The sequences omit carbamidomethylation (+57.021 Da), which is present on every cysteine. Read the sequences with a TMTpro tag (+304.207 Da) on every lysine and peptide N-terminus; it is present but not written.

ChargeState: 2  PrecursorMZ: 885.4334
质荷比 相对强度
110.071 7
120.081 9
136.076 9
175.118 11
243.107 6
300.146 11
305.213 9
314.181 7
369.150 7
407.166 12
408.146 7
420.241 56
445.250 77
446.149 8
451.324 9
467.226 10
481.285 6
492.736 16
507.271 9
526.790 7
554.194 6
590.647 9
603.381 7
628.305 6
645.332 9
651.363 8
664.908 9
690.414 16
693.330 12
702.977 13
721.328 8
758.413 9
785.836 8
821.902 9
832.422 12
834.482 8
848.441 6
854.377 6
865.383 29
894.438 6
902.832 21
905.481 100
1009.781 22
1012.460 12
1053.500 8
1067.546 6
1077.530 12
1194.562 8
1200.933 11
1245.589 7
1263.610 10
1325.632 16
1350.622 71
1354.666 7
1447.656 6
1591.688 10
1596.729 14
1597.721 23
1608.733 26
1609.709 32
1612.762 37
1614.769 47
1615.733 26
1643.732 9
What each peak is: y1+ +R at 175.12 | y5+ at 445.25 | y7+ +AE at 645.33 | y8+ +L at 758.41 | y9+ +F at 905.48 | y11+ +GD at 1077.53 | y14+ +SGE at 1350.62 | b1+ +D at 420.24 | b2+ +S at 507.27 | b4+ +GE at 693.33 | b6+ +GD at 865.38 | b7+ +F at 1012.46 | y3-NH3+ at 314.18 | y7-NH3+ at 628.31 | y13-H2O+ at 1245.59 | imm(F) at 120.08 | tag ion at 305.21
Call: DSGEGDFLAEGGGVR
Assignment confidence: secure
Alternative assignments: -
Mass error: -1.7 ppm; Explained intensity: 43%; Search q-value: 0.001; Protein match: Fibrinogen alpha chain (FGA, P02671); Location: 21-35; Organism: Homo sapiens; Neutral mass: 1768.852 Da; Peptide ends: one end was not made by the enzyme; Order taken from the database: G3-E4, G5-D6, A9-E10, G11-V14

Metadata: This one is from Homo sapiens. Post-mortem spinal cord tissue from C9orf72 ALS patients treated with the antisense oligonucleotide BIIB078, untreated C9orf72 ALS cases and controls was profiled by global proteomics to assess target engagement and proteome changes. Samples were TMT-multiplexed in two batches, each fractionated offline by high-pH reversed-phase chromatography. Conditions of this sample: run type: fraction series; material: spinal cord tissue; extract: high-pH reversed-phase peptide fraction; fraction: 25. Enzymatic digestion was performed using trypsin. Spectra were acquired by HCD fragmentation; the instrument was Orbitrap Astral.